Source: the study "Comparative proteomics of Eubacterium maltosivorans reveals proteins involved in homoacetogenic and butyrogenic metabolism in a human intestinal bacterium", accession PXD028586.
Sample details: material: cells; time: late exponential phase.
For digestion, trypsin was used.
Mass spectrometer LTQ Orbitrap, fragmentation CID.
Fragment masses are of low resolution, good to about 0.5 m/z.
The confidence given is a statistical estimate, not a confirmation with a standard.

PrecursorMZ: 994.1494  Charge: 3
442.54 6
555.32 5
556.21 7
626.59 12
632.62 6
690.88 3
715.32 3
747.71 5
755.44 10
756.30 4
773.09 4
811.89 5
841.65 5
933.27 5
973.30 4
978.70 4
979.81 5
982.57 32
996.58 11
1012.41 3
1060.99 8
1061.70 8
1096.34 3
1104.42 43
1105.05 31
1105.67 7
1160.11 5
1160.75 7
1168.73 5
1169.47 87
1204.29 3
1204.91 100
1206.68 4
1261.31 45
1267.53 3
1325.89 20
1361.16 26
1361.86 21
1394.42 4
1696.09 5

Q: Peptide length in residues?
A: The peptide has 25 residues.

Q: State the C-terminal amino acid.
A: R (arginine).

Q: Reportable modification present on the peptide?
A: Nope.

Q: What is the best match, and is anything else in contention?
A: {"QMAELAESQQELELLSEQYKAEQER": "99%"}

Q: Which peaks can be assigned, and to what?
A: 1204.91: y20²⁺; 1169.47: y19²⁺; 1261.31: y21²⁺; 1104.42: y18²⁺; 1361.16: y23²⁺; 1325.89: y22²⁺; 996.58: y16²⁺; 755.44: b7-H2O; 1060.99: y17²⁺; 556.21: b5-NH3; 811.89: y13²⁺; 555.32: b5-H2O; 747.71: y12²⁺; 1160.11: y19-H2O²⁺; 933.27: y15²⁺; 1267.53: y10; 690.88: y11²⁺

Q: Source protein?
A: V-type ATP synthase subunit I (CPZ25_003355, A0A4P9C726), residues 235 to 259.

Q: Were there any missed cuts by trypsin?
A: The sequence shows 1: after K20.

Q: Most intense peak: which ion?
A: m/z 1204.91 corresponds to y20²⁺, i.e. the last 20 residues (AESQQELELLSEQYKAEQER), charge 2+.